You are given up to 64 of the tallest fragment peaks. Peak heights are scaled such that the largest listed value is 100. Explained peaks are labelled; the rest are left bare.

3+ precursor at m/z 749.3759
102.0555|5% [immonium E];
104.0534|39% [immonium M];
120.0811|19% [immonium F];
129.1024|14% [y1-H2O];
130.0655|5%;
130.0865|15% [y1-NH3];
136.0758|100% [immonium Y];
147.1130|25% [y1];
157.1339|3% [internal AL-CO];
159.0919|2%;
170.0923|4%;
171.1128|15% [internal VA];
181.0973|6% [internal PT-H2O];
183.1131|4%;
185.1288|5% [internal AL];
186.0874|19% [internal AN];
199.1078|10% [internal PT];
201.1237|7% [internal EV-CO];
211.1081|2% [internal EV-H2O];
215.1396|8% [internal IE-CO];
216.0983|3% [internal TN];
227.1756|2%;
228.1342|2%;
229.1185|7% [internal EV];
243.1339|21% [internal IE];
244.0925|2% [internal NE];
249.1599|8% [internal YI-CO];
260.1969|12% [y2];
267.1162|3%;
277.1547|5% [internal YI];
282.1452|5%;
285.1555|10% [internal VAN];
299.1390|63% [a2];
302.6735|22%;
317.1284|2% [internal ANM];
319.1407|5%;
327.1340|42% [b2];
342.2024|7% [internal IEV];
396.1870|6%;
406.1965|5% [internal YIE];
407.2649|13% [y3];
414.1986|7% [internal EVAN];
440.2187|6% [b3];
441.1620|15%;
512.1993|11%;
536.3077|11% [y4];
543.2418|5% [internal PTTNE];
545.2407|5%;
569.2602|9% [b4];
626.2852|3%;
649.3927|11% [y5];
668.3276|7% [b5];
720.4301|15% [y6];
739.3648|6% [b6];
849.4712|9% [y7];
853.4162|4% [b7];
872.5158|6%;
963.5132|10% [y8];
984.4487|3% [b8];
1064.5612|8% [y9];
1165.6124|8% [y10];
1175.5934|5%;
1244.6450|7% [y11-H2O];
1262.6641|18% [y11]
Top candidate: YYIEVANMPTTNEALEFLK
Reliability: 99%
Alternative assignments: none in contention
Modifications: none | Formula: C103H156N22O32S | Error: +3.6 ppm | Intensity explained: 86% | Cleavages seen: 17 of 18 | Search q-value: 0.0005 | Residues whose order the peaks leave open: none

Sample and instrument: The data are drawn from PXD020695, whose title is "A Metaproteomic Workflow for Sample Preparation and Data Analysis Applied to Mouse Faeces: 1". Sample details: organism: mouse gut metagenome; material: faeces. Enzyme used for proteolysis: trypsin. Setup: Q Exactive HF, HCD.